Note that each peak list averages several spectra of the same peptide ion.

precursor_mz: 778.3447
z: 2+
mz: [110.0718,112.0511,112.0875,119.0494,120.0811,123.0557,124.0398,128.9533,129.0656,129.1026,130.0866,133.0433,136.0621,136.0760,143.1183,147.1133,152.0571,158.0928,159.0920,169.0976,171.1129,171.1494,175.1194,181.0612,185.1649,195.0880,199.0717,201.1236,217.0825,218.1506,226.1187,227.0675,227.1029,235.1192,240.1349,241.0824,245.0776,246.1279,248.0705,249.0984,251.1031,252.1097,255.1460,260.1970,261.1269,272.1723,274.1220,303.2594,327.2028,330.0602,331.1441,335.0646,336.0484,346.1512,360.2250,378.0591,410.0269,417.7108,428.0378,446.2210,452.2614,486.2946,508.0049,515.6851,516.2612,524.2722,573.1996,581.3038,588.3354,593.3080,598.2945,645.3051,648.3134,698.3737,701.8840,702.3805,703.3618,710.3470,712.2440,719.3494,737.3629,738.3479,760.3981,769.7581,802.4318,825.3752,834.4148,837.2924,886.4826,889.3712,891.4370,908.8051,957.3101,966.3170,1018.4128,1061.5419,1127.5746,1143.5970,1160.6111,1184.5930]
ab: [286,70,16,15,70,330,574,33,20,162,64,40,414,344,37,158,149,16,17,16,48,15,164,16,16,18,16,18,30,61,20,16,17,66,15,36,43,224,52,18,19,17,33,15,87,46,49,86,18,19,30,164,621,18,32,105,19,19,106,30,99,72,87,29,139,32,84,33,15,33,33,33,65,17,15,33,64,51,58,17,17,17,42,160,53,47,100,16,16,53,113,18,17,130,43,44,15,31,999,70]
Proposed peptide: C[+57.0215]IGT[+79.9663]NQVDLDAAAK, highly likely, 90%
Elemental formula: C60H103N18O26PS
Calculated mass: 1554.6749 Da
Bonds covered: 8 of 13
Protein: D-3-phosphoglycerate dehydrogenase (serA, P0A9T0)
Species: Escherichia coli
Peak annotations:
129.1026	y1-H2O
130.0866	y1-NH3
133.0433	a1
147.1133	y1
201.1236	y2-NH3
218.1506	y2
246.1279	a2
274.1220	b2
331.1441	b3
360.2250	y4
588.3354	y6
703.3618	y7
802.4318	y8
1127.5746	y11-H3PO4
1184.5930	y12-H3PO4

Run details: Sample species: Escherichia coli. Method used for fragmentation: HCD.